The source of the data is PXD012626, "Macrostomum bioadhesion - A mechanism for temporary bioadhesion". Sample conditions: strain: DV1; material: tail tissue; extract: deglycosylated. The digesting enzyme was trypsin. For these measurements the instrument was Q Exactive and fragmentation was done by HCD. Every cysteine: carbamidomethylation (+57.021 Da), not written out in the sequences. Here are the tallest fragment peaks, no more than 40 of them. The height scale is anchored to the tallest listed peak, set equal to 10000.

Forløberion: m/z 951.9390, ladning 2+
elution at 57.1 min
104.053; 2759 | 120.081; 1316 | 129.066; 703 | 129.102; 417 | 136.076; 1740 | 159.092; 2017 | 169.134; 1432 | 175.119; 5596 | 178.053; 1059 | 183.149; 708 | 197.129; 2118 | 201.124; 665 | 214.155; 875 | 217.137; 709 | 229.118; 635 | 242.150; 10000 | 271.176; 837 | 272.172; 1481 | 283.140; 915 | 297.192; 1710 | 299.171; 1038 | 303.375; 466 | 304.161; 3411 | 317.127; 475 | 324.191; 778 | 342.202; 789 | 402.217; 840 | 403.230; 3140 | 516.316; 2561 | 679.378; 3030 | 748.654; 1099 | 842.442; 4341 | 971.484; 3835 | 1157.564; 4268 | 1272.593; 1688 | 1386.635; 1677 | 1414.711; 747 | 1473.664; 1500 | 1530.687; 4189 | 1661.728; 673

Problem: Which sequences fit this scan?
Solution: AGLMGSNDWEYYLVER [very high, 99%]

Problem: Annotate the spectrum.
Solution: 104.053 [imm. M], 129.066 [b2], 136.076 [imm. Y], 159.092 [imm. W], 175.119 [y1], 201.124 [int(VE-28)], 214.155 [a3], 229.118 [int(VE)], 242.150 [b3], 304.161 [y2], 324.191 [int(LVE-18)], 342.202 [int(LVE)], 403.230 [y3], 516.316 [y4], 679.378 [y5], 842.442 [y6], 971.484 [y7], 1157.564 [y8], 1272.593 [y9], 1386.635 [y10], 1473.664 [y11], 1530.687 [y12], 1661.728 [y13]

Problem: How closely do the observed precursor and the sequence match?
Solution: The expected m/z is 951.9382, making the error +0.9 ppm.

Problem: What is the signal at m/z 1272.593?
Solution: Peak at m/z 1272.593, assigned y9: the last 9 residues (DWEYYLVER), charge 1+.